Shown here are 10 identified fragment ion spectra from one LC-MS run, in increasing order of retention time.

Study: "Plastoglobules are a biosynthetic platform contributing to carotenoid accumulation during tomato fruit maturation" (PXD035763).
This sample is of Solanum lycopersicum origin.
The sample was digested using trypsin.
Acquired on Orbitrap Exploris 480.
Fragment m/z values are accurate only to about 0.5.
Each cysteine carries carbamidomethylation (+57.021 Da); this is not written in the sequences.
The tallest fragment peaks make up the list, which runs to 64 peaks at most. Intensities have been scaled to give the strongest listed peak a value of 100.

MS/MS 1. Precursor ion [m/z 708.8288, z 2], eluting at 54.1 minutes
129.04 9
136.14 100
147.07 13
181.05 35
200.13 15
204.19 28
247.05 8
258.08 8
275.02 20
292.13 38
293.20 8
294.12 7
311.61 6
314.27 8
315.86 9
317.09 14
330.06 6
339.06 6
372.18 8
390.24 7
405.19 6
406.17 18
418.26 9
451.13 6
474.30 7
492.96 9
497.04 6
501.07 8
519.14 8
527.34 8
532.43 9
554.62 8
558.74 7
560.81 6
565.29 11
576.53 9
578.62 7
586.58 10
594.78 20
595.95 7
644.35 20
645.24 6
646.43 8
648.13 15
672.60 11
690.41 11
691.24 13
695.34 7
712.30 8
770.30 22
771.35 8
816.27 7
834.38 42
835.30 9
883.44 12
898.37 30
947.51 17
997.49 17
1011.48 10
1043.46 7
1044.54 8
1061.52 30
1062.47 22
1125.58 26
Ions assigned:
m/z 129.04: y1-H2O
m/z 147.07: y1
m/z 204.19: y2
m/z 275.02: b2-NH3
m/z 292.13: b2
m/z 317.09: y3
m/z 406.17: b3
m/z 418.26: y4
m/z 519.14: b4
m/z 565.29: y5
m/z 695.34: y6-NH3
m/z 712.30: y6
m/z 834.38: b7-H2O
m/z 898.37: y8
m/z 1011.48: y9
m/z 1125.58: y10
Proposed peptides:
1) YQNLGEM(ox)M(ox)TLGK (prob. 99%)

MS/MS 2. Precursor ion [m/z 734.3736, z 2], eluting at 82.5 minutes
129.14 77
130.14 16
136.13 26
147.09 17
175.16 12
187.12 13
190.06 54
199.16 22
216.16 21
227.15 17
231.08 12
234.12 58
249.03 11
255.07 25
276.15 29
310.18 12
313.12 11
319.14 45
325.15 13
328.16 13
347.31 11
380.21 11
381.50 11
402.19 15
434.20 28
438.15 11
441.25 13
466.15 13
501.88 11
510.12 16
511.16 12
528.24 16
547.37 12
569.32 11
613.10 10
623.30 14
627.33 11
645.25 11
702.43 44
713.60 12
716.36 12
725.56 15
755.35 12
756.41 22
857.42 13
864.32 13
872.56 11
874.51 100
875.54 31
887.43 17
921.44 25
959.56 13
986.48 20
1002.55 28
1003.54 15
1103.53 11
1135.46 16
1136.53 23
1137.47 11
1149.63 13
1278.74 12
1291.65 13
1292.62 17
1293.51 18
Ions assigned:
m/z 129.14: y1-H2O
m/z 147.09: y1
m/z 190.06: b1
m/z 216.16: y2-H2O
m/z 234.12: y2
m/z 319.14: b2
m/z 347.31: y3
m/z 434.20: y4
m/z 438.15: a3
m/z 466.15: b3
m/z 501.88: y9^2
m/z 547.37: y5
m/z 725.56: p-H2O^2
m/z 857.42: y8-NH3
m/z 874.51: y8
m/z 875.54: y8 13C
m/z 921.44: b7
m/z 1002.55: y9
m/z 1003.54: y9 13C
m/z 1103.53: b9-H2O
m/z 1149.63: y10
m/z 1278.74: y11
Proposed peptides:
1) (ac)-M(ox)EFKPTEISISK (prob. 99%)

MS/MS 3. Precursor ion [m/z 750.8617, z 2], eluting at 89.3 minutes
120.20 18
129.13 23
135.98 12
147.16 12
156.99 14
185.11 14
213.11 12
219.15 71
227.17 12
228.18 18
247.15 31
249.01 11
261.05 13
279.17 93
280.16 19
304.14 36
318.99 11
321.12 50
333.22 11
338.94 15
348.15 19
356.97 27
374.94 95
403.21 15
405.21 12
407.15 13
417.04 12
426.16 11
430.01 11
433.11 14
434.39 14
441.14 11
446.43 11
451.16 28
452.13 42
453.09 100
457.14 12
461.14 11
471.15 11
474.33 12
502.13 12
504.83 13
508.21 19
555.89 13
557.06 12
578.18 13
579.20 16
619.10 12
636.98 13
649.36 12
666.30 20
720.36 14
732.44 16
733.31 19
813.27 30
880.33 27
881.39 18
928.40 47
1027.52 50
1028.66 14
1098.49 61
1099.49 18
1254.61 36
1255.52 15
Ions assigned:
m/z 129.13: y1-H2O
m/z 147.16: y1
m/z 219.15: a2
m/z 247.15: b2
m/z 261.05: y2
m/z 304.14: b3
m/z 348.15: y3
m/z 403.21: b4
m/z 407.15: y7^2
m/z 474.33: b5
m/z 508.21: y4
m/z 579.20: y5
m/z 666.30: y6
m/z 813.27: y7
m/z 928.40: y8
m/z 1027.52: y9
m/z 1028.66: y9 13C
m/z 1098.49: y10
m/z 1099.49: y10 13C
m/z 1254.61: y12
m/z 1255.52: y12 13C
Proposed peptides:
1) FVGVAVDFSACSNK (prob. 99%)

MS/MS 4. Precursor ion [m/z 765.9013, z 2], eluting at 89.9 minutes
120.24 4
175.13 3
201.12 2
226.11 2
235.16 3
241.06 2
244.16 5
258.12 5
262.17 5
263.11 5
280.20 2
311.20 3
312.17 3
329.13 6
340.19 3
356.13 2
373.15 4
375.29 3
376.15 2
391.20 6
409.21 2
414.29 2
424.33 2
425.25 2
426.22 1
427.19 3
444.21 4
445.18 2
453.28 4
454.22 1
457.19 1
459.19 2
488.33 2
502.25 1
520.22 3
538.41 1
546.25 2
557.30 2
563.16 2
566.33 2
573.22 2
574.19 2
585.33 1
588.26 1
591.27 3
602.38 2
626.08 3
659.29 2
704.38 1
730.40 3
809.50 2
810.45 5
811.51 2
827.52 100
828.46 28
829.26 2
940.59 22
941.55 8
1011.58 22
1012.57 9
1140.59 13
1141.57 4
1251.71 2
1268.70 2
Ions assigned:
m/z 175.13: y1
m/z 235.16: a2
m/z 244.16: y2-H2O
m/z 262.17: y2
m/z 263.11: b2
m/z 373.15: b3-H2O
m/z 375.29: y3
m/z 391.20: b3
m/z 414.29: y7^2
m/z 488.33: y4
m/z 502.25: b4-H2O
m/z 520.22: b4
m/z 591.27: b5
m/z 602.38: y5
m/z 704.38: b6
m/z 730.40: y6
m/z 810.45: y7-NH3
m/z 811.51: y7-NH3 13C
m/z 827.52: y7
m/z 828.46: y7 13C
m/z 940.59: y8
m/z 941.55: y8 13C
m/z 1011.58: y9
m/z 1012.57: y9 13C
m/z 1140.59: y10
m/z 1141.57: y10 13C
m/z 1268.70: y11
Proposed peptides:
1) FDQEALPQNLISR (prob. 99%)

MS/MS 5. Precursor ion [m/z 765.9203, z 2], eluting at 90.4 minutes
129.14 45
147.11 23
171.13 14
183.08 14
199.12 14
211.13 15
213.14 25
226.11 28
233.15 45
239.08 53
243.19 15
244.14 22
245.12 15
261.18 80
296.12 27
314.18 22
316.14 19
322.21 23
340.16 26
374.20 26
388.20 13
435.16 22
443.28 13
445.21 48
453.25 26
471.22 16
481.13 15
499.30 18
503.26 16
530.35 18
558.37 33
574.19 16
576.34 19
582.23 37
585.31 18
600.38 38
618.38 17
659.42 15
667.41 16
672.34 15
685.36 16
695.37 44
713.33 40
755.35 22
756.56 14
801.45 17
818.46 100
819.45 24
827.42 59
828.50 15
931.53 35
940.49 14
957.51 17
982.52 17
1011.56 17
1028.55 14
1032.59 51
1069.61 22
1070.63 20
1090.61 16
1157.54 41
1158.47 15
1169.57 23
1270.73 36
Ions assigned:
m/z 129.14: y1-H2O
m/z 147.11: y1
m/z 233.15: a2
m/z 243.19: b2-H2O or y2-H2O
m/z 244.14: y2-NH3 or b2-NH3
m/z 261.18: y2 or b2
m/z 374.20: y3
m/z 471.22: a4
m/z 499.30: b4
m/z 503.26: y4
m/z 574.19: y5
m/z 582.23: b5-H2O
m/z 585.31: y10^2
m/z 600.38: b5
m/z 695.37: b6-H2O
m/z 713.33: b6
m/z 801.45: y7-NH3
m/z 818.46: y7
m/z 819.45: y7 13C
m/z 931.53: y8
m/z 957.51: b8
m/z 1028.55: b9
m/z 1032.59: y9
m/z 1157.54: b10
m/z 1158.47: b10 13C
m/z 1169.57: y10
m/z 1270.73: y11
Proposed peptides:
1) FITHTLPFAEINK (prob. 99%)

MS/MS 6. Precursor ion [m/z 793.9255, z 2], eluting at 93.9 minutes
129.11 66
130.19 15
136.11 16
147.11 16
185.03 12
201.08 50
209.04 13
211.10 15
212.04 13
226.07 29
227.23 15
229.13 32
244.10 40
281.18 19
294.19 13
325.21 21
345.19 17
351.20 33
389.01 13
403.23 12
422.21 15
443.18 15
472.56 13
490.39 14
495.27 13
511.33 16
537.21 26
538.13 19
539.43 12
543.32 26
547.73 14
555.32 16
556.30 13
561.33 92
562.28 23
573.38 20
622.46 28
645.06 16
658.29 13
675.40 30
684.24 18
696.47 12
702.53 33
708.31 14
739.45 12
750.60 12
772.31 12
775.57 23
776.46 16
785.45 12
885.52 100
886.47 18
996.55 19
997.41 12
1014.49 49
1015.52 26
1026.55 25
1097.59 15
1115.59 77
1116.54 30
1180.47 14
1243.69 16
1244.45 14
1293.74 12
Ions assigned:
m/z 129.11: y1-H2O
m/z 147.11: y1
m/z 201.08: a2
m/z 211.10: b2-H2O
m/z 229.13: b2
m/z 294.19: y2
m/z 351.20: y3
m/z 543.32: y5-H2O
m/z 555.32: b5-H2O
m/z 561.33: y5
m/z 562.28: y5 13C
m/z 573.38: b5
m/z 622.46: y11^2
m/z 675.40: y6
m/z 684.24: b6-H2O
m/z 702.53: b6
m/z 885.52: y8
m/z 886.47: y8 13C
m/z 996.55: y9-H2O
m/z 997.41: y9-H2O 13C
m/z 1014.49: y9
m/z 1015.52: y9 13C
m/z 1026.55: b9
m/z 1097.59: y10-H2O
m/z 1115.59: y10
m/z 1116.54: y10 13C
m/z 1243.69: y11
m/z 1293.74: b12
Proposed peptides:
1) DLDKTEPLNPLGFK (prob. 99%)

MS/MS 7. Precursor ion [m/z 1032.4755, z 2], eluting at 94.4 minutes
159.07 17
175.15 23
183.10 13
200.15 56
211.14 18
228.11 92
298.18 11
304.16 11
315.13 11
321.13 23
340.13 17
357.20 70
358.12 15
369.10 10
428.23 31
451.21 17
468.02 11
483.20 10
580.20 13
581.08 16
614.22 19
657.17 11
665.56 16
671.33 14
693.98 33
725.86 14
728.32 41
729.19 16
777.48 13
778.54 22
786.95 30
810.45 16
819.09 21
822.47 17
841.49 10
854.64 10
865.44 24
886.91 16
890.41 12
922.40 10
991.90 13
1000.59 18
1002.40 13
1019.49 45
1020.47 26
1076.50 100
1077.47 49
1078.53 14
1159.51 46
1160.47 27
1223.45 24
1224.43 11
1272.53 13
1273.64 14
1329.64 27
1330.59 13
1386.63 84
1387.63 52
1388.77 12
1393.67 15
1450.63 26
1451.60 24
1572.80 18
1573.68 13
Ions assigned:
m/z 159.07: imm. W
m/z 175.15: y1
m/z 200.15: a2
m/z 211.14: b2-NH3
m/z 228.11: b2
m/z 304.16: y2
m/z 340.13: b3-NH3
m/z 357.20: b3
m/z 358.12: b3 13C
m/z 428.23: b4
m/z 451.21: y3
m/z 614.22: y4 or b5
m/z 671.33: b6
m/z 725.86: y13^2 or b14^2
m/z 728.32: y5 or b7
m/z 819.09: y14^2
m/z 841.49: b8
m/z 854.64: y15^2
m/z 865.44: y6
m/z 922.40: y7
m/z 1002.40: y8-NH3
m/z 1019.49: y8
m/z 1020.47: y8 13C
m/z 1076.50: y9
m/z 1077.47: y9 13C
m/z 1223.45: y10
m/z 1224.43: y10 13C
m/z 1393.67: y12
m/z 1450.63: y13 or b14
Proposed peptides:
1) NLEAWGGLM(ox)GPGHNYFER (prob. 99%)

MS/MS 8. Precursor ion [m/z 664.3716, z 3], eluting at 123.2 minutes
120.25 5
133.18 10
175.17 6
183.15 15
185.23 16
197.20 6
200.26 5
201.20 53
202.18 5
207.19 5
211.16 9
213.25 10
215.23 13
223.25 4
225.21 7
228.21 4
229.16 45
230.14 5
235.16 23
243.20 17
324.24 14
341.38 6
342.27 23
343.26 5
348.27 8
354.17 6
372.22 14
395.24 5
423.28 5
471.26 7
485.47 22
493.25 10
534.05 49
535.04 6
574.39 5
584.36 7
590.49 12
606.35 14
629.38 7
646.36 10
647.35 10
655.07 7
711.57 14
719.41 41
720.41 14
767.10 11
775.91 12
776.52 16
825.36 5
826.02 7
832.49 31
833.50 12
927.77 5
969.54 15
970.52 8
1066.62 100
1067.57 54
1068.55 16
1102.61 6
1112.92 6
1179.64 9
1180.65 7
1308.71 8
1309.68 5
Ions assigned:
m/z 175.17: y1
m/z 201.20: a2
m/z 211.16: b2-H2O
m/z 228.21: y2-H2O
m/z 229.16: b2
m/z 324.24: b3-H2O
m/z 342.27: b3
m/z 423.28: b4-H2O
m/z 485.47: y8^2
m/z 493.25: y4
m/z 534.05: y9^2
m/z 590.49: y10^2
m/z 606.35: y5
m/z 655.07: y11^2
m/z 711.57: y12^2
m/z 719.41: y6
m/z 720.41: y6 13C
m/z 767.10: y13-H2O^2
m/z 775.91: y13^2
m/z 825.36: y14^2
m/z 832.49: y7
m/z 833.50: y7 13C
m/z 969.54: y8
m/z 970.52: y8 13C
m/z 1066.62: y9
m/z 1067.57: y9 13C
m/z 1179.64: y10
m/z 1180.65: y10 13C
m/z 1308.71: y11
m/z 1309.68: y11 13C
Proposed peptides:
1) EVLVELELPHILLSCAR (prob. 99%)

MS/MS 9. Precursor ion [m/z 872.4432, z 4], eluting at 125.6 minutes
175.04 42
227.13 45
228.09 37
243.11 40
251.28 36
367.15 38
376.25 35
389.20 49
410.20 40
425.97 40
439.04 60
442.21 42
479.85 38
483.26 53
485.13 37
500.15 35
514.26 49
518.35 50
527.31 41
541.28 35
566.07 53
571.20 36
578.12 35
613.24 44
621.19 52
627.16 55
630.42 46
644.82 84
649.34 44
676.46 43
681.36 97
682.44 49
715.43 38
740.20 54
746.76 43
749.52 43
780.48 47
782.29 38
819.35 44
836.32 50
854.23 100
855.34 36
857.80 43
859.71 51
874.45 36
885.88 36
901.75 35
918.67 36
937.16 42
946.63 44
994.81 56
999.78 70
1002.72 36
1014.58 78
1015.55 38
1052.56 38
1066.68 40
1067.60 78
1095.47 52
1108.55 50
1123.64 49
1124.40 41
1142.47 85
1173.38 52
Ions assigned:
m/z 175.04: y1
m/z 389.20: y3
m/z 518.35: y4
m/z 681.36: y5
m/z 682.44: y5 13C
m/z 715.43: b13^2
m/z 780.48: y6
m/z 937.16: b17^2
m/z 1002.72: b18^2
m/z 1014.58: y8
m/z 1015.55: y8 13C
m/z 1123.64: b20^2
m/z 1142.47: y9
m/z 1173.38: b21^2
Proposed peptides:
1) DKVGVNPENLSFESVKEMELVQSFVYETLR (prob. 99%)

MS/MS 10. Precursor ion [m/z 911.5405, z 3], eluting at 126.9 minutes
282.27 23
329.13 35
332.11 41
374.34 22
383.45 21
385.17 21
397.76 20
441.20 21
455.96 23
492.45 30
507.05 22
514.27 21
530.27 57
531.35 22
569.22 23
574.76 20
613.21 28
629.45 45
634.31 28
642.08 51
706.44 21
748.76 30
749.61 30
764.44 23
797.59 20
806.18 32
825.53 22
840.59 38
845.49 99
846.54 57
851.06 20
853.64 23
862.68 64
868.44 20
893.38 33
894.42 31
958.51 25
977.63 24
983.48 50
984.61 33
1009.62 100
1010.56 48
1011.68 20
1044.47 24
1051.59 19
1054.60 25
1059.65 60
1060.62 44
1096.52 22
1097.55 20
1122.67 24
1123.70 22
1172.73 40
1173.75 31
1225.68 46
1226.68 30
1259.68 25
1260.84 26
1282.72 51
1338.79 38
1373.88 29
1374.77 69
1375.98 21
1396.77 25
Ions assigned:
m/z 374.34: y3
m/z 455.96: y9^2
m/z 492.45: b9^2
m/z 530.27: y5
m/z 531.35: y5 13C
m/z 629.45: y6
m/z 642.08: b12^2
m/z 806.18: b15^2
m/z 853.64: b16-H2O^2
m/z 862.68: b16^2
m/z 977.63: y19^2
m/z 983.48: b9
m/z 984.61: b9 13C
m/z 1009.62: y10
m/z 1010.56: y10 13C
m/z 1096.52: b10
m/z 1097.55: b10 13C
m/z 1122.67: y11
m/z 1225.68: b11
m/z 1226.68: b11 13C
m/z 1282.72: b12
Proposed peptides:
1) LDIRIPAGFLEGITNIVPALVGVNIK (prob. 90%)